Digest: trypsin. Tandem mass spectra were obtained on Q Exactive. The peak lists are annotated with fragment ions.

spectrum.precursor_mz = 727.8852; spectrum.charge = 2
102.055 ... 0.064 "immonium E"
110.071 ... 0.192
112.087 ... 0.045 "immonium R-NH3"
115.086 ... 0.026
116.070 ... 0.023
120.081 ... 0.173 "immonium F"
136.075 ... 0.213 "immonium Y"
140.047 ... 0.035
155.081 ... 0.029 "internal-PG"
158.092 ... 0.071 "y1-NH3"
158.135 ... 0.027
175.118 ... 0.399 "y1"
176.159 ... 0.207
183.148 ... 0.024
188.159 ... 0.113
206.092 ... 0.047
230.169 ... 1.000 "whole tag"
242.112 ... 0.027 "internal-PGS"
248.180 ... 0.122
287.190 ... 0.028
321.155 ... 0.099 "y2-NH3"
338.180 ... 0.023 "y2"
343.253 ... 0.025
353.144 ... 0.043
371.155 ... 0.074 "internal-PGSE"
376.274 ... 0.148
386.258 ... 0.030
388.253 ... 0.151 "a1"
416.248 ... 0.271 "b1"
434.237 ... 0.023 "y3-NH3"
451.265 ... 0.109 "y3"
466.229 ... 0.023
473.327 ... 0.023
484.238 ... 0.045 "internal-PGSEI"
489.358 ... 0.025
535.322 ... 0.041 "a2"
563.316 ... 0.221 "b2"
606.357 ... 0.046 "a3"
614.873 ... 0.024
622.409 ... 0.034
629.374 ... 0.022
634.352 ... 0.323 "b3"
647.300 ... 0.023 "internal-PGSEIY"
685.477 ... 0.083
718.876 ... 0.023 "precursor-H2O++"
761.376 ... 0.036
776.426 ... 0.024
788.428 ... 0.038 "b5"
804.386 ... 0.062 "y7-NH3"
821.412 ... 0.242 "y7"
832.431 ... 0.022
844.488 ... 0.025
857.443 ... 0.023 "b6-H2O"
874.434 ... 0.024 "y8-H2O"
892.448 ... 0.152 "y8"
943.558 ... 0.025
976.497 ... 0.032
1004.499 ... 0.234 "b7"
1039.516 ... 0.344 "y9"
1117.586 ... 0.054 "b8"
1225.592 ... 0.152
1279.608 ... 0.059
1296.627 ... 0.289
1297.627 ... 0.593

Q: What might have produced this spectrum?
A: [+229.1629]-WFAPGSEIYR [99%]

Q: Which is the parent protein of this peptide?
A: Uncharacterized protein (NEMVEDRAFT_v1g214960, A7SNH9), residues 1013 to 1022.

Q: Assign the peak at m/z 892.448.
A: m/z 892.448 = y8; the last 8 residues (APGSEIYR), charge 1+.

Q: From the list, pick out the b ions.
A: b1, b2, b3, b5, b7 and b8.

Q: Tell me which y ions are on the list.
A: y1, y2, y3, y7, y8 and y9.